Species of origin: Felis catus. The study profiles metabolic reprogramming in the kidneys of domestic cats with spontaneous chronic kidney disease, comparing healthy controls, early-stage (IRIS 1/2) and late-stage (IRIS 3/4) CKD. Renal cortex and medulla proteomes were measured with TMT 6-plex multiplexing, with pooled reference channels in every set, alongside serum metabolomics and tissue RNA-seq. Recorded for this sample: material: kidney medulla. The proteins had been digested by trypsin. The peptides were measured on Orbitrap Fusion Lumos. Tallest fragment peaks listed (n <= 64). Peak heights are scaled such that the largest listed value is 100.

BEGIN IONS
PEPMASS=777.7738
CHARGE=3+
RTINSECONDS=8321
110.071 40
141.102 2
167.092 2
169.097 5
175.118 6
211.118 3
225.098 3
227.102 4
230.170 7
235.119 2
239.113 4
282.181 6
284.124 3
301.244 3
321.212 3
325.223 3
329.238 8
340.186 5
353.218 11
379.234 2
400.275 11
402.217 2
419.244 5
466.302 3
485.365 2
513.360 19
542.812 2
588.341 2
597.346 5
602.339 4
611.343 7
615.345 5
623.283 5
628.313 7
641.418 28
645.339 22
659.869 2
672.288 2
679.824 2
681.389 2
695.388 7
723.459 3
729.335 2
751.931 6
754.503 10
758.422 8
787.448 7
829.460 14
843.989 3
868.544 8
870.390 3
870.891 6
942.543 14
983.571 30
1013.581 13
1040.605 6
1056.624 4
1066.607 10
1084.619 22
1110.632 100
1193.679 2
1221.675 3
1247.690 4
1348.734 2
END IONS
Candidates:
1) [TMT6plex]-VAIQLNDTHPALAIPELMR | 99%
Modified residues: a TMT 6/10/11-plex tag on the N-terminus
Molecular formula: C101[13C]4H176N27[15N]O29S
Calculated monoisotopic mass: 2330.2983 Da
Intensity explained: 90%
Cleavages seen: 16 of 18
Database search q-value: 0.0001
Taxon: Felis catus
Precursor neutral mass: 2330.300 Da
Peak assignments: [(110.07, "imm. H"), (141.10, "int PA-CO"), (169.10, "int PA"), (175.12, "y1+"), (211.12, "int TH-CO"), (227.10, "int PE"), (230.17, "cleaved tag"), (235.12, "int HP"), (239.11, "int TH"), (282.18, "int PAL"), (301.24, "a1+"), (329.24, "b1+"), (340.19, "int IPE"), (353.22, "int PALA"), (400.28, "b2+"), (402.22, "y3-NH3+"), (419.24, "y3+"), (466.30, "int PALAI"), (485.37, "a3+"), (513.36, "b3+"), (602.34, "b9-H2O++"), (611.34, "b9++"), (615.35, "y11-H2O++"), (628.31, "y5-NH3+"), (641.42, "b4+"), (645.34, "y5+"), (659.87, "b10++"), (695.39, "b11++"), (751.93, "b12++"), (754.50, "b5+"), (758.42, "y6+"), (787.45, "b13++"), (829.46, "y7+"), (843.99, "b14++"), (868.54, "b6+"), (942.54, "y8+"), (983.57, "b7+"), (1013.58, "y9+"), (1056.62, "a8+"), (1066.61, "b8-H2O+"), (1084.62, "b8+"), (1110.63, "y10+"), (1193.68, "a9+"), (1221.68, "b9+"), (1247.69, "y11+"), (1348.73, "y12+")]